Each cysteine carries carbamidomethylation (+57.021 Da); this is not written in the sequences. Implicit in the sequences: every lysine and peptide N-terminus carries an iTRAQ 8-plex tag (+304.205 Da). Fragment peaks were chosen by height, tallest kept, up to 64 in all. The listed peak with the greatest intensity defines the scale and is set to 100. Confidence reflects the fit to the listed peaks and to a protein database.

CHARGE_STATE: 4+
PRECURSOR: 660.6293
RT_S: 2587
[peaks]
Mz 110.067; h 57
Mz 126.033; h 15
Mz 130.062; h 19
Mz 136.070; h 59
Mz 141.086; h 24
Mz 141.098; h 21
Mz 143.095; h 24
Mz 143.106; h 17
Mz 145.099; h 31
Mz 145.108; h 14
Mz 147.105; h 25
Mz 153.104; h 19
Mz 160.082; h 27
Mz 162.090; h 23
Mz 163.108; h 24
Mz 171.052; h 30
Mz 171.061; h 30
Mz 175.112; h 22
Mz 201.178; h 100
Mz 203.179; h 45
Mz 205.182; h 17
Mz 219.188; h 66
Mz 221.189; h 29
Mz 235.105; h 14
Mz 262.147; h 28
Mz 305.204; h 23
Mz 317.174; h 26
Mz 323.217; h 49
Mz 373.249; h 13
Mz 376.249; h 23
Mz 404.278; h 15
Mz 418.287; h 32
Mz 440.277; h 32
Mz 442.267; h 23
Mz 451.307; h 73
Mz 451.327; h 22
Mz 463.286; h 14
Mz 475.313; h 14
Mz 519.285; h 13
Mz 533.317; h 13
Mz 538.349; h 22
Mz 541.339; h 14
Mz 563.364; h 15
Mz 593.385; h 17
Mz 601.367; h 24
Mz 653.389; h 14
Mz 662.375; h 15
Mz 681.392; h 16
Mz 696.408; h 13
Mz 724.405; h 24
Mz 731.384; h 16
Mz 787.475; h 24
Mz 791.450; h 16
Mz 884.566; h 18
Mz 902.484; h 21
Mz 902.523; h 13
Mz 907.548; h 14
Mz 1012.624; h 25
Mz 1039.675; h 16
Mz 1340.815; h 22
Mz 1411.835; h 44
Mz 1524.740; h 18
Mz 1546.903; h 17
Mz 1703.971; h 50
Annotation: 451.327 (y1 +K); 538.349 (y2 +S); 653.389 (y3 +D); 724.405 (y4 +A); 533.317 (y7++ +EVL); 884.566 (b2 +FK); 1012.624 (b3 +Q); 563.364 (b4++ +I); 1340.815 (b6 +SQ); 1411.835 (b7 +A); 1703.971 (b9 +YE)
Call: FKQISQAYEVLADSK [99%]
PTMs: only the fixed ones; Formula: C99[13C]21H195N28[15N]3O34; Monoisotopic mass: 2638.5098 Da; Precursor error: -8.2 ppm; Bonds covered: 11 of 14; Protein: DnaJ homolog subfamily A member 1 (Dnaja1, P63037); Residues whose order the peaks leave open: F1-K2, S5-Q6, V10-L11

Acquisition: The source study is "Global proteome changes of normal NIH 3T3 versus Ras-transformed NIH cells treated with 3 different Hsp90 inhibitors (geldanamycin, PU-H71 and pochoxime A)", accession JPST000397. Species: Mus musculus. Sample conditions: material: cultured fibroblast cells; time: 24 h treatment; medium: DMEM with 10% fetal bovine serum; mixed in run: normal NIH-3T3 and Ras-transformed NIH-3T3 cells treated with vehicle (DMSO), geldanamycin, PU-H71 or pochoxime A. The proteins underwent trypsin digestion. MS instrument: TripleTOF 5600.